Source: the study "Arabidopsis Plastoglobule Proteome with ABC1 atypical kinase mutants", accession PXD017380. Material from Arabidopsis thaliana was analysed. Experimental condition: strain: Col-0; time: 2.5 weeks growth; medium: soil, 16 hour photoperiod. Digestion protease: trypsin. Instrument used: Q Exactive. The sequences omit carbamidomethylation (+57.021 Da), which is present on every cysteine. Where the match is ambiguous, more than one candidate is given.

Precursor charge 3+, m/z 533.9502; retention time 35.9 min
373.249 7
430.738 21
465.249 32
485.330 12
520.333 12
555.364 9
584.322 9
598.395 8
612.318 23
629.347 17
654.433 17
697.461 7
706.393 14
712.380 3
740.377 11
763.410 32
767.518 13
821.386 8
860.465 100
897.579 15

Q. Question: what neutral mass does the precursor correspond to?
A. 1598.829 Da, obtained as 3 × (m/z − 1.00728).

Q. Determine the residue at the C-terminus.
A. Arginine, symbol R.

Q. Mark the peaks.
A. 520.333 y(4), 706.393 y(6) +DA, 763.410 y(7) +G, 860.465 y(8) +P, 430.738 y(8)²⁺, 465.249 b(4), 612.318 b(5) +F, 740.377 b(6) +Q, 584.322 a(5), 712.380 a(6)

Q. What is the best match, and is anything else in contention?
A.
1. HVLDFQPGDAFVVR, probability 99%

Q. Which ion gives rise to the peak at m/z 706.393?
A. m/z: 706.393 | Ion: y(6) | Description: the last 6 residues (DAFVVR), charge 1+

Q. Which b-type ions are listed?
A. b4, b5 and b6.

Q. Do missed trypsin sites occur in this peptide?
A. Missed cleavages: none.

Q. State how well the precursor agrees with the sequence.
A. We calculate m/z 533.9475, so the error is +5.1 ppm.